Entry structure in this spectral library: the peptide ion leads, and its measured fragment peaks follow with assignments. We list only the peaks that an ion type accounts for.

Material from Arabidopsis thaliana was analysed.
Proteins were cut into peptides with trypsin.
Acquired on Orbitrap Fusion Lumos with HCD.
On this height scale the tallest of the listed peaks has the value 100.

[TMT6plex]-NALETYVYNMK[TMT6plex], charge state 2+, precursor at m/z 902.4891
136.076 9 Y immonium
230.170 100 tag ion
316.219 13 a1
344.214 36 b1
376.276 66 y1
415.251 27 b2
507.318 16 y2
528.335 25 b3
621.357 13 y3
657.377 29 b4
758.427 39 b5
784.423 40 y4
883.491 14 y5
893.491 19 prec-H2O++
893.978 17 prec-NH3++
921.488 24 b6
1020.556 28 b7
1046.555 13 y6
1147.600 25 y7
1183.620 12 b8
1276.654 15 y8
1389.730 10 y9
Confidence in the match: high, 99%

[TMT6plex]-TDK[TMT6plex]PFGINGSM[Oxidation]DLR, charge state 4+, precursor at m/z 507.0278
145.061 2 int GS
175.119 3 y1
230.170 4 tag ion
288.203 20 y2
302.151 2 int PFG
386.204 2 y3-NH3
402.256 54 b3++
403.230 4 y3
446.245 7 b2
450.783 4 b4++
524.316 18 b5++
552.827 100 b6++
573.300 2 y5-CH4SO
609.370 10 b7++
630.321 12 y6-CH4SO
Confidence in the match: high, 99%